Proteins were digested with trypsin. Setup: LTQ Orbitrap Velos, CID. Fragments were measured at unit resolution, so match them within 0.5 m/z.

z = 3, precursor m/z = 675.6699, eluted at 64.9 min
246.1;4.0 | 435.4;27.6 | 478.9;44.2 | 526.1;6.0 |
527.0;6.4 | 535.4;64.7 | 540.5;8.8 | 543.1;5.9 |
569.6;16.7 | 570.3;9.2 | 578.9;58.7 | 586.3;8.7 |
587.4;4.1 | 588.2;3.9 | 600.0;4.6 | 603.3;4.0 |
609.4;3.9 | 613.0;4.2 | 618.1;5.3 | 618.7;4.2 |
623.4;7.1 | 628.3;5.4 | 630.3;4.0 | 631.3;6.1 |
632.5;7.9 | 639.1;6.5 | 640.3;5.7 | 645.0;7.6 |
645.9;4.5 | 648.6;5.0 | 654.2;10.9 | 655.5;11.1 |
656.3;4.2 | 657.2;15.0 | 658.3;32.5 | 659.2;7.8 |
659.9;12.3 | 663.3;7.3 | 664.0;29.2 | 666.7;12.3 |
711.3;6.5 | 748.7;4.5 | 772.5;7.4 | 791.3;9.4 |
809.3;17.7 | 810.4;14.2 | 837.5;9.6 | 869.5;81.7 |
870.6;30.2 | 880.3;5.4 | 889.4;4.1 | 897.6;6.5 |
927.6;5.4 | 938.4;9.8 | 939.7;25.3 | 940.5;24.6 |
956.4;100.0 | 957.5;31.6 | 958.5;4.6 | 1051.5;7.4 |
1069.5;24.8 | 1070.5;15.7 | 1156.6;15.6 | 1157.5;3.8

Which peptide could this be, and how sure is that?
M[Oxidation]TGVADFAFISPVSPQDVK, probability 99%

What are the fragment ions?
- y2, 246.1
- y8(2+), 435.4
- y9(2+) or b9(2+), 478.9
- b10(2+) or y10(2+), 535.4
- b11(2+), 578.9
- y5, 586.3
- y5 isotope, 587.4
- b14-H2O(2+), 711.3
- y7, 772.5
- b8-H2O, 791.3
- b8, 809.3
- y8, 869.5
- y8 isotope, 870.6
- b9-H2O, 938.4
- y18(2+), 939.7
- b9 or y9, 956.4
- b10 or y10, 1069.5
- b11, 1156.6
- b11 isotope, 1157.5

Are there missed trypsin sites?
No site was missed.

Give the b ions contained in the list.
b8 and b11.